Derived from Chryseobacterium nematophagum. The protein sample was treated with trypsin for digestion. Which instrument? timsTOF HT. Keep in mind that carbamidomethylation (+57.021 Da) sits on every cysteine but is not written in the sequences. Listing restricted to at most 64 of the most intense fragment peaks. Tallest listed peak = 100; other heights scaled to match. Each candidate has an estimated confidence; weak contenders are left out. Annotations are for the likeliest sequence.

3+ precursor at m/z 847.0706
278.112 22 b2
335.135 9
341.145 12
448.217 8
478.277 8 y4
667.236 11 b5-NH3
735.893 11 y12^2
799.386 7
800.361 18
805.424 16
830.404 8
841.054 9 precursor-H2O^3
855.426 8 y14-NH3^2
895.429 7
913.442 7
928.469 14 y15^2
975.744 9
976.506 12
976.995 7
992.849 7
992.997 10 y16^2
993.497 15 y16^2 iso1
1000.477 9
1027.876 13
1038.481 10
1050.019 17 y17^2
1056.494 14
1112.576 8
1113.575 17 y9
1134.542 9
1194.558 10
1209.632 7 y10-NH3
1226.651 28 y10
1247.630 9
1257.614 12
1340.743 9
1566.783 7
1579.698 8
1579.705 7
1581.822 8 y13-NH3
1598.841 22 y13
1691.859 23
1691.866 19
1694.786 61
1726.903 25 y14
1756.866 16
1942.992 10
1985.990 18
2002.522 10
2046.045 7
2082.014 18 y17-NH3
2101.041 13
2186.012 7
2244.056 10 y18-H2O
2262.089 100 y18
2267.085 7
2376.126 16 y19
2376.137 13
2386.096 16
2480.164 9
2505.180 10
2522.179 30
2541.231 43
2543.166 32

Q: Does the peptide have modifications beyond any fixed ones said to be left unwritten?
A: Modifications to report: none.

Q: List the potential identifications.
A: {"YNYNEEQQMLLNETYKGFVR": "99%"}

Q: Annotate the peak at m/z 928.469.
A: m/z 928.469 is labelled y15^2, which refers to the last 15 residues (EQQMLLNETYKGFVR), charge 2+.

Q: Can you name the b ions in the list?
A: b2.

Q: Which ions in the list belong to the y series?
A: y4, y9, y10, y12, y13, y14, y15, y16, y17, y18 and y19.

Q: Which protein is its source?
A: oligopeptidase A (D1632_06340, A0A3M7LB48), residues 123 to 142 (shared; other genes: 1).